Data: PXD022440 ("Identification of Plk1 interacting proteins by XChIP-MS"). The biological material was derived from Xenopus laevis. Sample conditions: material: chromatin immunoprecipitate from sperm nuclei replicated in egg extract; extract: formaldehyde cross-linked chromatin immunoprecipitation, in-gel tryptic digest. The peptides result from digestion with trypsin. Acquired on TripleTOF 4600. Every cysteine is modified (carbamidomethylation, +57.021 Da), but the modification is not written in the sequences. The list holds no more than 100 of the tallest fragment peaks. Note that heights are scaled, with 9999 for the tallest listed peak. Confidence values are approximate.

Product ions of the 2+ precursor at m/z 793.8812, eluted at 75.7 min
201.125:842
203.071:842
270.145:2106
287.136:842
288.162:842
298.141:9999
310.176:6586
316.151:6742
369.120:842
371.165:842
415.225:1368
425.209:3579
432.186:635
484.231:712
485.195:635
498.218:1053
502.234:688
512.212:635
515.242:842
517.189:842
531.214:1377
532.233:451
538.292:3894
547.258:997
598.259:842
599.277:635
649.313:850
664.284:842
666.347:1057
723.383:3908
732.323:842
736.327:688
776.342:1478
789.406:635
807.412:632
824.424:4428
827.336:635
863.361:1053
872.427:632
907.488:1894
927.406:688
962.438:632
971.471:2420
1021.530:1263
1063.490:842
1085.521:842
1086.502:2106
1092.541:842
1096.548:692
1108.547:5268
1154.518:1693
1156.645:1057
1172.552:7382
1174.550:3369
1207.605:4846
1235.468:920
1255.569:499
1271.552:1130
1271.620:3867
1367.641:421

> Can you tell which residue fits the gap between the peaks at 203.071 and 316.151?
Difference 113.080, in line with leucine or isoleucine (L/I) (residue mass 113.084).

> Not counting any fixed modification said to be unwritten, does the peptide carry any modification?
Yes, record oxidation on M7.

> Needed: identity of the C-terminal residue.
Lysine, written K.

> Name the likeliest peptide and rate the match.
  DSIVSNM(+15.99)TGQLDYK	99%

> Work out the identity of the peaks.
203.071 is b2+; 287.136 is internal-TGQ; 288.162 is a3+; 298.141 is b3-H2O+; 310.176 is y2+; 316.151 is b3+; 415.225 is b4+; 425.209 is y3+; 484.231 is b5-H2O+; 538.292 is y4+; 599.277 is b6-NH3+; 649.313 is y5-NH3+; 666.347 is y5+; 723.383 is y6+; 807.412 is y7-NH3+; 824.424 is y7+; 971.471 is y8+; 1085.521 is y9+; 1154.518 is y10-H2O+; 1172.552 is y10+; 1207.605 is y11-CH4SO+; 1271.620 is y11+; 1367.641 is y12-NH3+

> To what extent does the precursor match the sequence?
The error is +11.6 ppm relative to the theoretical m/z of 793.8720.